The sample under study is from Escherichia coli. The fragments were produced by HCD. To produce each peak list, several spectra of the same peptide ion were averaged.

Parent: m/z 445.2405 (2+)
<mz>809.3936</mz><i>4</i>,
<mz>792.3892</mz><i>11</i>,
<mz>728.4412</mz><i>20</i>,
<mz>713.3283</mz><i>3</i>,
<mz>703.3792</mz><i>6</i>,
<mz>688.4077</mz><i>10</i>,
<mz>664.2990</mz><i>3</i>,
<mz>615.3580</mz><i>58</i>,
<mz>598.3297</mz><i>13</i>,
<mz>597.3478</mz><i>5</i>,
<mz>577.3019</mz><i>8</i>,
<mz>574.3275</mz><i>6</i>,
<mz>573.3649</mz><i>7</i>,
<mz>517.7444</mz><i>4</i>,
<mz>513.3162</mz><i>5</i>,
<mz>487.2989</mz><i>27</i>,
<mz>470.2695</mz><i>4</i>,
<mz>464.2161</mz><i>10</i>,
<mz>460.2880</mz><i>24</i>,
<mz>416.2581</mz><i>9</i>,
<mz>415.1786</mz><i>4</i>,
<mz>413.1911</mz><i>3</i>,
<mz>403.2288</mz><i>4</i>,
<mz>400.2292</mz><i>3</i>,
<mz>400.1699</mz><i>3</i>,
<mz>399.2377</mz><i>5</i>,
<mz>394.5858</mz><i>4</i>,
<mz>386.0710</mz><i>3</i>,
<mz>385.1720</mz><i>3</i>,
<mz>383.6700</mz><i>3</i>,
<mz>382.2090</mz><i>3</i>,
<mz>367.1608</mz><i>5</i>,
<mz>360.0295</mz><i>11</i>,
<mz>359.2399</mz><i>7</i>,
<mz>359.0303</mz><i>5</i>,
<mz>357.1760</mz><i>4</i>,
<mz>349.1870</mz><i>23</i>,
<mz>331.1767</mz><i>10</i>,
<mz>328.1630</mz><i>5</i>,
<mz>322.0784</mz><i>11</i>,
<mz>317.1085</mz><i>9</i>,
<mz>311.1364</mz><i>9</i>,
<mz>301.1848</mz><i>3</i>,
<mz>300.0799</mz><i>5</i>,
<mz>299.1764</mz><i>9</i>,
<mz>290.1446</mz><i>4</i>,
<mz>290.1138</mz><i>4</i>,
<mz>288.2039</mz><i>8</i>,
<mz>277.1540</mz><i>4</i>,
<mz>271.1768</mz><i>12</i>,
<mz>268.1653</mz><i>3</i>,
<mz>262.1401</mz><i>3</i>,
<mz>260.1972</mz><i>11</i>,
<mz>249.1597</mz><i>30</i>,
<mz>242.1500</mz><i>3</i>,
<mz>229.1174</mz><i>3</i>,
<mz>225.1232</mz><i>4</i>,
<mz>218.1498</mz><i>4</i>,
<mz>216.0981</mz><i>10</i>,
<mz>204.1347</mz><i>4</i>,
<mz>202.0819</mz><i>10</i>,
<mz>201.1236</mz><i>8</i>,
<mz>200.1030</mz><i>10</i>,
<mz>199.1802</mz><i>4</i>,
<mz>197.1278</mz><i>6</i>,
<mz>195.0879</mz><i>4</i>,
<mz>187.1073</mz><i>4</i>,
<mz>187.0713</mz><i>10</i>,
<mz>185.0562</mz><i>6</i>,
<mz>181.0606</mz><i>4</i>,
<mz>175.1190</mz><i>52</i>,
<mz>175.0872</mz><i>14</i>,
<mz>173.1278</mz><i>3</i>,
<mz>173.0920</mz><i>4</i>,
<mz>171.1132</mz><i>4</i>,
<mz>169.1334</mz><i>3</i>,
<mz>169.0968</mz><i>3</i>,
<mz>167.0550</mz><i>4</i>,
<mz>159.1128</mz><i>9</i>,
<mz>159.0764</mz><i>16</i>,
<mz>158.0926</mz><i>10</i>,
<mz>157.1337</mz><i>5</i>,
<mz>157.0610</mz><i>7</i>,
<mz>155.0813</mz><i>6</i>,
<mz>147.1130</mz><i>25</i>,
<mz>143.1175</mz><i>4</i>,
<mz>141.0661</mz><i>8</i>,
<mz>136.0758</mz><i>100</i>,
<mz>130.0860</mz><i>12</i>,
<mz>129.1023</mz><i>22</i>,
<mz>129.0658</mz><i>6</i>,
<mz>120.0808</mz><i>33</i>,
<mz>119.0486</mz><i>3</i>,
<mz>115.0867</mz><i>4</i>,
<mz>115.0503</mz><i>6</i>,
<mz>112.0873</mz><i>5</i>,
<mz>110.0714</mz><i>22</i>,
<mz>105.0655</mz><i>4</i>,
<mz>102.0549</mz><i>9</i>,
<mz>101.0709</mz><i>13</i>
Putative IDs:
1. SNDITALR - near certain
Formula: C36H64N12O14
Explained intensity: 16%
Bond coverage: 6 of 7
From protein: Uncharacterized lipoprotein YbjP (ybjP, P75818)
Fragment annotation: 112.0873 = imm. R-NH3, 158.0926 = y1-NH3, 175.1190 = y1, 185.0562 = b2-NH3, 202.0819 = b2, 271.1768 = y2-NH3, 288.2039 = y2, 300.0799 = b3-NH3, 317.1085 = b3, 359.2399 = y3, 460.2880 = y4, 573.3649 = y5